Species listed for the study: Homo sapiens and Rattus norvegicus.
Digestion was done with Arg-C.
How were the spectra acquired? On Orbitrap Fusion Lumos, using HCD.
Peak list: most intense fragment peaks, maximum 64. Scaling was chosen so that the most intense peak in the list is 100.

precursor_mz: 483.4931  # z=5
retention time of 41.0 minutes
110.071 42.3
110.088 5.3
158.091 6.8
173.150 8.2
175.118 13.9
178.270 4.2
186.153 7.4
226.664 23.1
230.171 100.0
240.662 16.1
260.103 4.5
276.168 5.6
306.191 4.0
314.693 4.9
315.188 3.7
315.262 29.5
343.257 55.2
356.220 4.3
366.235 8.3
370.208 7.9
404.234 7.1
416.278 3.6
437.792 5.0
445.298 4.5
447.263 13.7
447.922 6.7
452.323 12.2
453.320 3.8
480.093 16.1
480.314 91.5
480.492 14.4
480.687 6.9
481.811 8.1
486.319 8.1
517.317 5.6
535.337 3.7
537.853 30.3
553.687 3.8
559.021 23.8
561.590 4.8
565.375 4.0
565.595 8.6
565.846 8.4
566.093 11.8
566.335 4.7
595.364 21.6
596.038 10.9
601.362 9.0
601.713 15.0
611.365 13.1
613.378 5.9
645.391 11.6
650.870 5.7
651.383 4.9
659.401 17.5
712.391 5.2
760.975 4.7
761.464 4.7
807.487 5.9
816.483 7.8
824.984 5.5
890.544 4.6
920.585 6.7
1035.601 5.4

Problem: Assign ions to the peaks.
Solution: 175.118 is y1 | 276.168 is y2 | 404.234 is y3 | 517.317 is y4 | 437.792 is y5^2 | 537.853 is y7^2 | 595.364 is y8^2 | 659.401 is y9^2 | 559.021 is y10^3 | 601.713 is y11^3 | 645.391 is y12^3 | 343.257 is b1 | 480.314 is b2 | 240.662 is b2^2 | 611.365 is b3 | 370.208 is b4^2 | 366.235 is b5^3 | 447.263 is b7^3 | 158.091 is y1-17 | 650.870 is y9-17^2 | 315.262 is a1 | 452.323 is a2 | 480.093 is prec-17^5 | 601.362 is internal-K(+229.16)QD | 110.071 is immonium H | 230.171 is intact tag

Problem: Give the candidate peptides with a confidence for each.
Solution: (+229.16)-IHMQK(+229.16)QDLSK(+229.16)LQTR
Confidence: 99%

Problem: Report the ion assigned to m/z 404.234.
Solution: m/z: 404.234 | Ion: y3 | Description: the last 3 residues (QTR), charge 1+

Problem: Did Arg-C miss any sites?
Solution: No missed cleavages.

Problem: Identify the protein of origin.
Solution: Ribosome production factor 2 homolog (RPF2, Q9H7B2, Homo sapiens), residues 266 to 279; number of other genes with the same peptide: 2.